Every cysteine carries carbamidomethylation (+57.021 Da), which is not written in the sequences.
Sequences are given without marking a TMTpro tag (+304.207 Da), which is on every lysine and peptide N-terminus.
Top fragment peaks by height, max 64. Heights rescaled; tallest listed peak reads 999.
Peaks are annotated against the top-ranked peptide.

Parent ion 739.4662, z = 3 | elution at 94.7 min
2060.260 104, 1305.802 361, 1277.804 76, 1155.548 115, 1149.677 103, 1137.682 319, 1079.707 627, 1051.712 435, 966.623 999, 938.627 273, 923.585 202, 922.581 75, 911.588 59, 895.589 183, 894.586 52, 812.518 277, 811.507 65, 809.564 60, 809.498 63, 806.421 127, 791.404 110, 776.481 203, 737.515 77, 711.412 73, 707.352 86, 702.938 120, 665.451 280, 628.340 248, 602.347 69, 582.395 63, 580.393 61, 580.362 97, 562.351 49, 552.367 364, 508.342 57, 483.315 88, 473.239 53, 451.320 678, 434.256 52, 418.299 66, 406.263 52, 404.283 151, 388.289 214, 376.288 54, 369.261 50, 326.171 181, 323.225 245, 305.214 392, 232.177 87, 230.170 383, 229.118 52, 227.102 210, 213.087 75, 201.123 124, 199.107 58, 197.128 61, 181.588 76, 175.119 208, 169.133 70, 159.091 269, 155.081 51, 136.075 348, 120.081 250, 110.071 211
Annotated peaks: 451.320 (y1), 552.367 (y2), 665.451 (y3), 812.518 (y4), 911.588 (y5), 1137.682 (y7), 737.515 (b1), 369.261 (b1^2), 966.623 (b3), 1079.707 (b4), 1305.802 (b6), 702.938 (b7^2), 938.627 (a3), 1051.712 (a4), 1277.804 (a6), 199.107 (int. PE-CO), 201.123 (int. EV-CO), 227.102 (int. PE), 229.118 (int. EV), 326.171 (int. PEV), 473.239 (int. PEVF), 120.081 (immonium F), 305.214 (tag ion)
Sequence: KTQIPEVFLTK (99%)
Chemical formula: C85[13C]21H177N17[15N]6O26
Calculated monoisotopic mass: 2215.3762 Da
Precursor error: +0.3 ppm
Share of listed intensity explained: 56%
Cleavages seen: 8 of 10
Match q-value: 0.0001
Organism: Bos taurus
Observed mass: 2215.377 Da

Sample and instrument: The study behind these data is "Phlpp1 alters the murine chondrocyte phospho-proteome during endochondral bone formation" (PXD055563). The sample comes from Mus musculus. Sample details: material: chondrocytes; extract: total protein (unenriched); fraction: 07. Proteins were subjected to digestion with trypsin. The mass spectrometer used for acquisition was Orbitrap Fusion Lumos.